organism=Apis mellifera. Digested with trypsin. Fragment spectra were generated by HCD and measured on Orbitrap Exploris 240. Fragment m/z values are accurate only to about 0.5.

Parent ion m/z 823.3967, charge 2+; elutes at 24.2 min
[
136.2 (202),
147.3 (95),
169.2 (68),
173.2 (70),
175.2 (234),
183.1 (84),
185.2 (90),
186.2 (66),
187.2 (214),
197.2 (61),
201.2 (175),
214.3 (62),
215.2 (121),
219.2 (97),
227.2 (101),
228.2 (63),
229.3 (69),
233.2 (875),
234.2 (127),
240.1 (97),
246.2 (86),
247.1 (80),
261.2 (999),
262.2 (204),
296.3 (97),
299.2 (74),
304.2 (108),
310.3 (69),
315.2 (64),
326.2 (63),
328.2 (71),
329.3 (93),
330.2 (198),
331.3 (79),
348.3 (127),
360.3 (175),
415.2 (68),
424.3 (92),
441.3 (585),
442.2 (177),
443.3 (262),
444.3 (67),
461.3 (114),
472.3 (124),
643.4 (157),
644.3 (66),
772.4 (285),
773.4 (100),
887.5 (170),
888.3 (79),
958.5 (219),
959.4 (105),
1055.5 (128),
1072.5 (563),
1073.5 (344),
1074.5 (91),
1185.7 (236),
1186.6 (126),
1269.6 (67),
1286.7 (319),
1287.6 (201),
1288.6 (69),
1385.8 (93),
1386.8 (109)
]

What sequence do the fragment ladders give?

Converting the precursor at m/z 823.3967 (2+) to neutral mass gives 1644.779 Da.

From the C-terminus, the y series, with water plus one proton (19.018) as its origin:
y1 175.2: +156.2 = R
y2 304.2: +129.0 = E
y3 441.3: +137.1 = H
y5 643.4: +202.1 = a gap that fits A + M, or C + V, or D + S, or T + T (order open)
y6 772.4: +129.0 = E
y7 887.5: +115.1 = D
y8 958.5: +71.0 = A
y9 1072.5: +114.0 = N
y10 1185.7: +113.2 = L/I
y11 1286.7: +101.0 = T
y12 1385.8: +99.1 = V
MH+ exceeds the last y ion by 260.0, corresponding to a gap that fits E + M, or F + L/I, or L/I + M(+15.99), or P + Y (order open)

The b ions, taken from the N-terminus, build up from a proton (1.007):
b2 261.2: +260.2 = a gap that fits E + M, or F + L/I, or L/I + M(+15.99), or P + Y (order open)
b3 360.3: +99.1 = V
b4 461.3: +101.0 = T

Sequence with mass gaps: {260.2}VTLNADE{202.1}HER. Each L may be isoleucine.

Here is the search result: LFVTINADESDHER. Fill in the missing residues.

260.2 = LF (calculated 260.152)
202.1 = SD (calculated 202.059)
The whole peptide comes to 1644.774 Da, against 1644.779 measured.

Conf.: 99%
Peak annotations: y1 at 175.2 | a2 at 233.2 | b2 at 261.2 | y2 at 304.2 | b3 at 360.3 | y3-NH3 at 424.3 | y3 at 441.3 | y3 13C at 442.2 | b4-H2O at 443.3 | b4 at 461.3 | y5 at 643.4 | y5 13C at 644.3 | y6 at 772.4 | y6 13C at 773.4 | y7 at 887.5 | y7 13C at 888.3 | y8 at 958.5 | y8 13C at 959.4 | y9-NH3 at 1055.5 | y9 at 1072.5 | y9 13C at 1073.5 | y10 at 1185.7 | y10 13C at 1186.6 | y11-NH3 at 1269.6 | y11 at 1286.7 | y11 13C at 1287.6 | y12 at 1385.8